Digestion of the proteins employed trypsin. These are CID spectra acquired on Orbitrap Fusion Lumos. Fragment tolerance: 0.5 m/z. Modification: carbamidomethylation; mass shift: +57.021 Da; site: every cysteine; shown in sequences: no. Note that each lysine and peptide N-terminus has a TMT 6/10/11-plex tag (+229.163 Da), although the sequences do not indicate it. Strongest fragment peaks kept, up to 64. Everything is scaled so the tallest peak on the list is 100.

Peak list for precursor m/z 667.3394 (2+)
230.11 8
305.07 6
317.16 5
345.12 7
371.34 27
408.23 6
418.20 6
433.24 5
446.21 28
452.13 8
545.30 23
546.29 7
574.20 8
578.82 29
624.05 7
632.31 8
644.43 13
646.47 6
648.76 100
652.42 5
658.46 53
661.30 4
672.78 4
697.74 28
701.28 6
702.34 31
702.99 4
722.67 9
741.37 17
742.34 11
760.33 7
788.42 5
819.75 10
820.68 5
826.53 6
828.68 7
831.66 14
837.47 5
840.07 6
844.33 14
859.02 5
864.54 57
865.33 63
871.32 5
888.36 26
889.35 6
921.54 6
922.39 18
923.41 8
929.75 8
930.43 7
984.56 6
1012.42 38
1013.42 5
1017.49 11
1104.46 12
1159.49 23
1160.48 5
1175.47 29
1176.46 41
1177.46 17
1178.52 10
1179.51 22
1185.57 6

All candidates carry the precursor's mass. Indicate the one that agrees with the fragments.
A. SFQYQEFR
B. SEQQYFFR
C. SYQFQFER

B, that is, SEQQYFFR. For the b and y ions, the match counts are 7 for A, 11 for B and 4 for C.

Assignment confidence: 0.99
Annotation: 305.07 y(2)-NH3; 317.16 b(1); 418.20 a(2); 446.21 b(2); 452.13 y(3)-NH3; 574.20 b(3); 632.31 y(4); 658.46 precursor-H2O^2; 702.34 b(4); 760.33 y(5); 837.47 a(5); 865.33 b(5); 871.32 y(6)-NH3; 888.36 y(6); 889.35 y(6) 13C; 1012.42 b(6); 1013.42 b(6) 13C; 1017.49 y(7); 1159.49 b(7); 1160.48 b(7) 13C